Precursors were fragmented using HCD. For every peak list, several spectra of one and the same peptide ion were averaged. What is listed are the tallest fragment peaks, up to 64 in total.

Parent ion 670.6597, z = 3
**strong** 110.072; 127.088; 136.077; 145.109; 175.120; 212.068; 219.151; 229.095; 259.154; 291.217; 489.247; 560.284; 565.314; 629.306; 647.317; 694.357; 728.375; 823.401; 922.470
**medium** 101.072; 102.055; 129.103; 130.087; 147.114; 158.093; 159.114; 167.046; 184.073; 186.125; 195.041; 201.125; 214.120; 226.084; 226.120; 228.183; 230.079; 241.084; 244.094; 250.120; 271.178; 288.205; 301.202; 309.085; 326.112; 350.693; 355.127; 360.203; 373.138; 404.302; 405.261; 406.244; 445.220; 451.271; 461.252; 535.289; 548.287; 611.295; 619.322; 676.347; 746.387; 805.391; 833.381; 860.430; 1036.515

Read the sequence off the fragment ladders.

Precursor m/z 670.6597 at 3+ works out to 2008.957 Da neutral mass.

The y series goes from the C-terminus, and its starting value is water plus a proton (19.018):
y1 175.120: +156.102 = R
y2 288.205: +113.085 = L/I
y3 451.271: +163.066 = Y
y4 565.314: +114.043 = N
y5 694.357: +129.043 = E
y6 823.401: +129.044 = E
y7 922.470: +99.069 = V
y8 1036.515: +114.045 = N
Between the last y ion and the whole peptide (MH+): 973.45 = an unassigned stretch

b series, N-terminal residue first, counted from a proton (1.007):
b1 259.154: +258.147 = N with the terminal +144.10
b2 360.203: +101.049 = T
b3 489.247: +129.044 = E
b4 560.284: +71.037 = A
b5 647.317: +87.033 = S
b6 746.387: +99.070 = V
b7 860.430: +114.043 = N

The complement of y 1036.515 lies 114.03 from b 860.430: N

The match is the peptide (+144.10)-NTEASVNNNVEENYLR. Its calculated mass is 2008.957 Da. The mass differences alone cannot distinguish L from I.

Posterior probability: 0.99
Peaks accounted for:
102.055,immonium E
136.077,immonium Y
145.109,tag ion
158.093,y(1)-NH3
175.120,y(1)
186.125,int(VN-CO)
214.120,int(VN)
226.084,int(EN-H2O)
229.095,int(NN)
244.094,int(EN)
259.154,b(1)
271.178,y(2)-NH3
288.205,y(2)
355.127,int(EEN-H2O)
360.203,b(2)
373.138,int(EEN)
451.271,y(3)
461.252,a(3)
489.247,b(3)
548.287,y(4)-NH3
560.284,b(4)
565.314,y(4)
619.322,a(5)
629.306,b(5)-H2O
647.317,b(5)
676.347,y(5)-H2O
694.357,y(5)
728.375,b(6)-H2O
746.387,b(6)
805.391,y(6)-H2O
823.401,y(6)
860.430,b(7)
922.470,y(7)
1036.515,y(8)